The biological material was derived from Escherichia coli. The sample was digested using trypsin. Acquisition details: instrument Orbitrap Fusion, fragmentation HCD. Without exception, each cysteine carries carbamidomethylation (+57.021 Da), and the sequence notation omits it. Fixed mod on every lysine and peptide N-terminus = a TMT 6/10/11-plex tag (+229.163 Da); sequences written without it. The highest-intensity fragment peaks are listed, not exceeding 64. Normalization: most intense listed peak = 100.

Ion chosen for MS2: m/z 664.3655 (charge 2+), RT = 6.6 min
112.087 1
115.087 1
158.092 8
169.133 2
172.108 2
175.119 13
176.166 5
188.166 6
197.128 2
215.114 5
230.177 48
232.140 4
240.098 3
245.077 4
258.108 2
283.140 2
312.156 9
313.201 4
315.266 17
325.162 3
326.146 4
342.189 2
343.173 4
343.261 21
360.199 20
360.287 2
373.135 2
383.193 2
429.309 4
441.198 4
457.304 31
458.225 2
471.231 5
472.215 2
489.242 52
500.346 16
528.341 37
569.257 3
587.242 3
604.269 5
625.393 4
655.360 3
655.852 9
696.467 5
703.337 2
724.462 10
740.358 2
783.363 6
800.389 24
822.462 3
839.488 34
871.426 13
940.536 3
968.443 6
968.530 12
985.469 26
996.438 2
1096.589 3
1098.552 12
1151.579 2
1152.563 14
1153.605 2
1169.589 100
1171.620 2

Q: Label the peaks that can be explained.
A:
| m/z | ion |
|---|---|
| 175.119 | y1+ +R |
| 232.140 | y2+ +G |
| 360.199 | y3+ +Q |
| 489.242 | y4+ +E |
| 604.269 | y5+ +D |
| 703.337 | y6+ +V |
| 800.389 | y7+ +P |
| 871.426 | y8+ +A |
| 985.469 | y9+ +N |
| 625.393 | b4+ |
| 724.462 | b5+ +V |
| 839.488 | b6+ +D |
| 968.530 | b7+ +E |
| 1096.589 | b8+ +Q |
| 1153.605 | b9+ +G |
| 158.092 | y1-NH3+ |
| 215.114 | y2-NH3+ |
| 342.189 | y3-H2O+ |
| 343.173 | y3-NH3+ |
| 471.231 | y4-H2O+ |
| 472.215 | y4-NH3+ |
| 587.242 | y5-NH3+ |
| 783.363 | y7-NH3+ |
| 968.443 | y9-NH3+ |
| 822.462 | b6-NH3+ |
| 940.536 | a7+ |
| 655.360 | precursor-H2O++ |
| 655.852 | precursor-NH3++ |
| 169.133 | int PV-CO |
| 197.128 | int PV |
| 240.098 | int EQ-H2O |
| 245.077 | int DE |
| 258.108 | int EQ |
| 283.140 | int NAP |
| 312.156 | int PVD |
| 373.135 | int DEQ |
| 383.193 | int APVD |
| 441.198 | int PVDE |
| 569.257 | int PVDEQ |
| 112.087 | Imm-R-NH3 |

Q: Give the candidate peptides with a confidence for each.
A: LNAPVDEQGR (confidence 0.99)

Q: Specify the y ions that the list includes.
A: y1, y2, y3, y4, y5, y6, y7, y8 and y9.

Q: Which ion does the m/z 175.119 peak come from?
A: m/z 175.119 is identified as y1+, representing the last residue (R), charge 1+.

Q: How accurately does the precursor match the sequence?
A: The expected m/z is 664.3620, making the error +5.3 ppm.